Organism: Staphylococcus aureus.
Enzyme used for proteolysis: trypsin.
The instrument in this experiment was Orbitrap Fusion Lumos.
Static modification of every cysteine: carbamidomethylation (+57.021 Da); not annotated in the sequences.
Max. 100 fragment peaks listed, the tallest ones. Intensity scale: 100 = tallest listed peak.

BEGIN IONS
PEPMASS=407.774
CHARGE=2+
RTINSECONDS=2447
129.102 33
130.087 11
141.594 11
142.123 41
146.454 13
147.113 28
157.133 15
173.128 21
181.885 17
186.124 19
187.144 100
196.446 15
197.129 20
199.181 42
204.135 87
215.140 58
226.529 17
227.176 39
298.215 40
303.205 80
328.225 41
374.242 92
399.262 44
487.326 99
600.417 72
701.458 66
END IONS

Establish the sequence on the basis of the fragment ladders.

For the precursor at m/z 407.774 in charge state 2+, the neutral mass is 813.533 Da.

y series, reading in from the C-terminus, initial value water plus a proton (19.018):
y1 147.113: +128.095 = K
y2 204.135: +57.022 = G
y3 303.205: +99.070 = V
y4 374.242: +71.037 = A
y5 487.326: +113.084 = L/I
y6 600.417: +113.091 = L/I
y7 701.458: +101.041 = T
Interval from the last y ion to the full peptide (MH+): 113.08 = L/I

b ions in order from the N-terminus, measured from a proton (1.007):
b2 215.140: +214.133 = a gap consistent with L/I + T
b3 328.225: +113.085 = L/I

Matched peptide: ITILAVGK. Calculated mass: 813.532 Da. Caveat: nothing in these steps tells L from I.

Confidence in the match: firm, 99%
Marked peaks:
129.10  y1-H2O
130.09  y1-NH3
147.11  y1
186.12  y2-H2O
187.14  a2
197.13  b2-H2O
199.18  int(IL-CO)
204.14  y2
215.14  b2
227.18  int(IL)
298.22  int(ILA)
303.21  y3
328.23  b3
374.24  y4
399.26  parent-NH3^2
487.33  y5
600.42  y6
701.46  y7